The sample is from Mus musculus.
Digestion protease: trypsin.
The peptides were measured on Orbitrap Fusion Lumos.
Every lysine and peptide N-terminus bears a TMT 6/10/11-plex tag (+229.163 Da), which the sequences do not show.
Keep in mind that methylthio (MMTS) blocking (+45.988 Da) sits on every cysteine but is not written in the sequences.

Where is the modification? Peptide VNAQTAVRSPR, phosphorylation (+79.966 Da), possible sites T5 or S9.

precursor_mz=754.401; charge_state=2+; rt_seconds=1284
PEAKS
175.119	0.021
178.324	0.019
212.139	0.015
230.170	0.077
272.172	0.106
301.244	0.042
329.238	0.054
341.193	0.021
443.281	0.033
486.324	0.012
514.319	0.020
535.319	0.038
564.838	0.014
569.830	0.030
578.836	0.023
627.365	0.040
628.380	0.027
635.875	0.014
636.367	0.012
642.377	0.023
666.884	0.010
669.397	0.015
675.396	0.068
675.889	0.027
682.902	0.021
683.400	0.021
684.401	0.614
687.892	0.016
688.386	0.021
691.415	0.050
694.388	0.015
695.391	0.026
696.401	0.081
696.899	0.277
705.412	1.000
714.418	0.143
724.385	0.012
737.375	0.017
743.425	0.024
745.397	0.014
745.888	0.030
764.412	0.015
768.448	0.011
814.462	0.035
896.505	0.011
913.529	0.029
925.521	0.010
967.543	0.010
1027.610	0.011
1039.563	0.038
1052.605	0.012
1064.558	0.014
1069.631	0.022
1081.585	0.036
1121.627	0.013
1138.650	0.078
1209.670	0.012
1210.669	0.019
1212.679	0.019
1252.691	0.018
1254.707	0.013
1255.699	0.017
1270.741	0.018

What is seen for b8²⁺ at 535.319, b6 at 814.462 and b7 at 913.529 fits S9 and does not fit T5. Localized to S9: VNAQTAVRS[+79.9663]PR.

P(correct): 0.99
Ion assignments: y1 (175.119) | whole tag (230.170) | y2 (272.172) | a1 (301.244) | b1 (329.238) | y3-H3PO4 (341.193) | b2 (443.281) | a3 (486.324) | b3 (514.319) | b8²⁺ (535.319) | b9-H3PO4²⁺ (569.830) | b4 (642.377) | p-H3PO4²⁺ (705.412) | b5 (743.425) | p-H2O²⁺ (745.397) | p-NH3²⁺ (745.888) | y7-H3PO4 (768.448) | b6 (814.462) | b7-NH3 (896.505) | b7 (913.529) | y9-H3PO4 (967.543) | b8-NH3 (1052.605) | b8 (1069.631) | y10-H3PO4 (1081.585) | b9-H3PO4 (1138.650)